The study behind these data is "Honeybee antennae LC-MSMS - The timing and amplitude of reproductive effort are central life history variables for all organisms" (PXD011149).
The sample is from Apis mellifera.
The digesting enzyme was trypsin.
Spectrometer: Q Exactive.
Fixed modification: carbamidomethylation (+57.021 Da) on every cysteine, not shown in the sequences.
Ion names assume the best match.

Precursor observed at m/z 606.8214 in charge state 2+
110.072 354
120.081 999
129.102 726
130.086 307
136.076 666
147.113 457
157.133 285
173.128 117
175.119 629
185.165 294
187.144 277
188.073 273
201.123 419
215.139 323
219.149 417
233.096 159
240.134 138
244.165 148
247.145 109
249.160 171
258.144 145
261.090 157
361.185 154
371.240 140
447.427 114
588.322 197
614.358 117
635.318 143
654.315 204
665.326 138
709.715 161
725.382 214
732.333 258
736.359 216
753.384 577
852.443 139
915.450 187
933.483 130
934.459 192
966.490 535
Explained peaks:
| m/z | ion |
|---|---|
| 175.119 | y1 |
| 654.315 | y5 |
| 753.384 | y6 |
| 852.443 | y7 |
| 966.490 | y8 |
| 247.145 | b2 |
| 361.185 | b3 |
| 736.359 | y6-17 |
| 933.483 | b8-18 |
| 934.459 | b8-17 |
| 219.149 | a2 |
| 120.081 | immonium F |
| 136.076 | immonium Y |
Best hit: FVNVVQTYSR - near certain, 99%
Modified residues: none
Molecular formula: C55H85N15O16
Calculated monoisotopic mass: 1211.6299 Da
Bond coverage: 5 of 9
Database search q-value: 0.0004
Organism: Apis mellifera
Observed mass: 1211.628 Da
Residues the ladder does not order: F1-V2, Q6-S9